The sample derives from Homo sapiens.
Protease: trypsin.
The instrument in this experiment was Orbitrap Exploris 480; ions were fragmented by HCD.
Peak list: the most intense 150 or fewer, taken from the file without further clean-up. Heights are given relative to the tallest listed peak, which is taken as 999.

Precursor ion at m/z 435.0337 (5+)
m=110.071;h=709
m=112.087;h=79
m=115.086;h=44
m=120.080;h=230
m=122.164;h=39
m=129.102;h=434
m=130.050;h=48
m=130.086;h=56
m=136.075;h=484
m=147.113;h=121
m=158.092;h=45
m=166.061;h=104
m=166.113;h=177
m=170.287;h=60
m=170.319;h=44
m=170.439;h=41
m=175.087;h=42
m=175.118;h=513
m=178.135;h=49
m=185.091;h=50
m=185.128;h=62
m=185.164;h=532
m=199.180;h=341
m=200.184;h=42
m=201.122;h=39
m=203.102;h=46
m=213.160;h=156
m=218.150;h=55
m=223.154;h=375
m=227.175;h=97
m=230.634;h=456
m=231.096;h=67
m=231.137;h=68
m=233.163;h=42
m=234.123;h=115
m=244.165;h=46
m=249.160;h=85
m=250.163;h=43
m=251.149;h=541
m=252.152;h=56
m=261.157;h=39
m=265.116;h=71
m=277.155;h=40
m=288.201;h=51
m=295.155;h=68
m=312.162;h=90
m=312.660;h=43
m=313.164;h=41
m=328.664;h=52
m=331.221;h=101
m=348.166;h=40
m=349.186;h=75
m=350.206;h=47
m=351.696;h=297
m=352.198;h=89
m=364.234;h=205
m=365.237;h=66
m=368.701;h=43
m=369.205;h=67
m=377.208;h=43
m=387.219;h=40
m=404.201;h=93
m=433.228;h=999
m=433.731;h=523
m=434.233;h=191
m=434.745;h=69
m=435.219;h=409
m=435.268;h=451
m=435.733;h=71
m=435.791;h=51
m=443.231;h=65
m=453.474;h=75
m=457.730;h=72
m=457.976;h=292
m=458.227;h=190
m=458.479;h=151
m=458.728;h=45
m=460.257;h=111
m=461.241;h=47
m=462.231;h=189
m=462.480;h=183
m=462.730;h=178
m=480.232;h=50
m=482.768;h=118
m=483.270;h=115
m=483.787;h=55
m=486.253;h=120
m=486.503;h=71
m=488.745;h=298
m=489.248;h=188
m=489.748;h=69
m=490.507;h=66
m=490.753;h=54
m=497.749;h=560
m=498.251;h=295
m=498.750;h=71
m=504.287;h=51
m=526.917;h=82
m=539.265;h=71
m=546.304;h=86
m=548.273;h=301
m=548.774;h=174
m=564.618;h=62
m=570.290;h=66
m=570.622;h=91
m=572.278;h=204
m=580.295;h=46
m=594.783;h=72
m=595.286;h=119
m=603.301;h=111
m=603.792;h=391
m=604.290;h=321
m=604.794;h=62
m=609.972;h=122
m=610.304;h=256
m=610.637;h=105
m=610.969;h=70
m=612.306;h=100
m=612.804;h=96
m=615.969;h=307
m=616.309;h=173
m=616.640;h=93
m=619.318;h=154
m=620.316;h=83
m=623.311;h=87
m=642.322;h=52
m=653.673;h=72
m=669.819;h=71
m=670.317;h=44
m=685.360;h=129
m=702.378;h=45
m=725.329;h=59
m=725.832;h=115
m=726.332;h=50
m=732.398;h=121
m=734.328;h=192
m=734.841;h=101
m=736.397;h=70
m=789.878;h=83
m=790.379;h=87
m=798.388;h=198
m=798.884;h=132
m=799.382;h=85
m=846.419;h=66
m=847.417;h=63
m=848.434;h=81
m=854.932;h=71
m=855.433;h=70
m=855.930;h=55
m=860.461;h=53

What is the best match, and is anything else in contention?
{"VILHLKEDQTEYLEERR": "very strong, 99%"}

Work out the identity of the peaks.
- y1, 175.118
- y2, 331.221
- y2^2, 166.113
- y3, 460.257
- y3^2, 230.634
- y4^2, 295.155
- y5, 702.378
- y5^2, 351.696
- y6^2, 433.228
- y7^2, 497.749
- y8^2, 548.273
- y9^2, 612.306
- y10^2, 669.819
- y11^2, 734.328
- y12^2, 798.388
- y13^2, 854.932
- y13^3, 570.290
- y14^3, 615.969
- y15^3, 653.673
- b2, 213.160
- y1-17, 158.092
- y3-17, 443.231
- y4-17, 572.278
- y5-17, 685.360
- y6-17, 848.434
- y7-18^2, 488.745
- y8-18^2, 539.265
- y9-18^2, 603.301
- y9-17^2, 603.792
- y11-18^2, 725.329
- y11-17^2, 725.832
- y12-17^2, 789.878
- y13-17^2, 846.419
- a2, 185.164
- internal-IL-28, 199.180
- internal-TE-28, 203.102
- internal-LH-28, 223.154
- internal-IL, 227.175
- internal-TE, 231.096
- internal-YL-28, 249.160
- internal-LH, 251.149
- internal-YL, 277.155
- internal-ILH, 364.234
- internal-LKED, 486.253
- immonium H, 110.071
- immonium R-17, 112.087
- immonium Y, 136.075
- internal-IL-28 iso1, 200.184
- y3^2 iso1, 231.137
- internal-LH iso1, 252.152
- y5^2 iso1, 352.198
- internal-ILH iso1, 365.237
- y6^2 iso1, 433.731
- y6^2 iso2, 434.233
- y7-18^2 iso1, 489.248
- y7-18^2 iso2, 489.748
- y7^2 iso1, 498.251
- y7^2 iso2, 498.750
- y8^2 iso1, 548.774
- y13^3 iso1, 570.622
- y9-17^2 iso1, 604.290
- y9-17^2 iso2, 604.794
- y9^2 iso1, 612.804
- y14^3 iso1, 616.309
- y14^3 iso2, 616.640
- y10^2 iso1, 670.317
- y11-17^2 iso1, 726.332
- y12-17^2 iso1, 790.379
- y12^2 iso1, 798.884
- y12^2 iso2, 799.382
- y13^2 iso1, 855.433
- y13^2 iso2, 855.930

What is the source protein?
Heat shock protein HSP 90-alpha (HSP90AA1, P07900), residues 186 to 202 (not unique: other genes encoding it, 2).